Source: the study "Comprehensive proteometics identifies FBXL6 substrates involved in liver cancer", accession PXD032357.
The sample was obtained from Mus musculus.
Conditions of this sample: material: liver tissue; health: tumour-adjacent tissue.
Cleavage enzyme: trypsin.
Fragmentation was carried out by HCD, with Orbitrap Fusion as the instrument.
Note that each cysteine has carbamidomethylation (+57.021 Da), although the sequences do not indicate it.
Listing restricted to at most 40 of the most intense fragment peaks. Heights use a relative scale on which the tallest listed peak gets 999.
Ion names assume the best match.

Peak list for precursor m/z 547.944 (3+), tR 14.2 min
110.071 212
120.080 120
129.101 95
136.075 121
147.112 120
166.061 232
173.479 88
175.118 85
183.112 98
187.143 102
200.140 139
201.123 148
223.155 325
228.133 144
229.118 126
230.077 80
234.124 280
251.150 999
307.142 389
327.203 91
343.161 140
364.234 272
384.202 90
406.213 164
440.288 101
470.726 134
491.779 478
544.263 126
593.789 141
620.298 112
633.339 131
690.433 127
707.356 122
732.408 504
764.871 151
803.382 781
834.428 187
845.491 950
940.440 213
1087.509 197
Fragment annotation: y1 +R at 175.118 | y5 at 803.382 | y6 +H at 940.440 | y6++ at 470.726 | y7 +F at 1087.509 | y7++ at 544.263 | y8++ +V at 593.789 | y10++ +NI at 707.356 | y11++ +D at 764.871 | b2 +LD at 229.118 | b3 +N at 343.161 | a2 at 201.123 | internal NIV at 327.203 | internal VFH at 384.202 | immonium H at 110.071 | immonium F at 120.080
What it could be:
#1 LDNIVFHPK(+114.04)ECR (0.99)
Chemical formula: C71H112N22O21S
Share of listed intensity explained: 32%
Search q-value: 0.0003
Taxon: Mus musculus